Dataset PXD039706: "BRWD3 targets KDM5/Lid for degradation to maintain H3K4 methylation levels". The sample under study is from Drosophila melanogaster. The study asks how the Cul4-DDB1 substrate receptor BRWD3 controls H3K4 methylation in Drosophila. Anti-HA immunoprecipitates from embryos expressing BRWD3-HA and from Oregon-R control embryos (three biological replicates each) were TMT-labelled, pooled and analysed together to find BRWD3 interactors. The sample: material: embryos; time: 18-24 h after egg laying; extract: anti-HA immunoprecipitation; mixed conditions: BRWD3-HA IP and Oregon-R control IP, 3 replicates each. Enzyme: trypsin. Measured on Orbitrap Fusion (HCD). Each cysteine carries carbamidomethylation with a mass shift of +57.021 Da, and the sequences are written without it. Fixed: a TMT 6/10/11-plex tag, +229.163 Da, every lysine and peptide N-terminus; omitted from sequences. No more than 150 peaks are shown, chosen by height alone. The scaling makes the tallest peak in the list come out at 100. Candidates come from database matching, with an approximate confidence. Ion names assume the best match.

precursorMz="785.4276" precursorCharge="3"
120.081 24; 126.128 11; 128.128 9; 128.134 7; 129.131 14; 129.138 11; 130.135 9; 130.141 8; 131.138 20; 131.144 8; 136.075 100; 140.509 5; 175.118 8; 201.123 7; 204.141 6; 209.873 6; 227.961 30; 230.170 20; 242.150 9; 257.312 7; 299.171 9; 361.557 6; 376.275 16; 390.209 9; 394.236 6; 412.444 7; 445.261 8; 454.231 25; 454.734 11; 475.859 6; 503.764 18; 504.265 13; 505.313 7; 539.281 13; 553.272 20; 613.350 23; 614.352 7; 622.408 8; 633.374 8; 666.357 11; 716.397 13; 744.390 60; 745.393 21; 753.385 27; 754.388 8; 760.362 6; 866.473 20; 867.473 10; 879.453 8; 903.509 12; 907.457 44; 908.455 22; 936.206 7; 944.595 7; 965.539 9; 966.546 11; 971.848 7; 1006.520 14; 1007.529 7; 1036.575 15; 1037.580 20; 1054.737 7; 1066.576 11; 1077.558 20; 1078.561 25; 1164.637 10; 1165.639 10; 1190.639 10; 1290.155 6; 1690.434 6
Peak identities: 175.118 -> y1 | 390.209 -> y4 | 553.272 -> y5 | 666.357 -> y6 | 753.385 -> y7 | 866.473 -> y8 | 965.539 -> y9 | 1036.575 -> y10 | 1164.637 -> y11 | 445.261 -> b2 | 613.350 -> b4 | 744.390 -> b5 | 907.457 -> b6 | 1006.520 -> b7 | 1077.558 -> b8 | 1190.639 -> b9 | 716.397 -> a5 | 879.453 -> a6 | 201.123 -> LS internal | 242.150 -> IQ internal | 299.171 -> QAV internal | 136.075 -> imm(Y) | 230.170 -> tag ion | 126.128 -> reporter | 128.128 -> reporter | 128.134 -> reporter | 129.131 -> reporter | 129.138 -> reporter | 130.135 -> reporter | 130.141 -> reporter | 131.138 -> reporter | 131.144 -> reporter | 614.352 -> b4 13C | 745.393 -> b5 13C | 754.388 -> y7 13C | 867.473 -> y8 13C | 908.455 -> b6 13C | 1007.529 -> b7 13C | 1078.561 -> b8 13C | 1165.639 -> y11 13C
Matches:
1. NTPAMYVAIQAVLSLYASGR 0.99
Modifications: only the fixed ones
Monoisotopic mass: 2353.2667 Da
Intensity explained: 68%
Cleavages seen: 15 of 19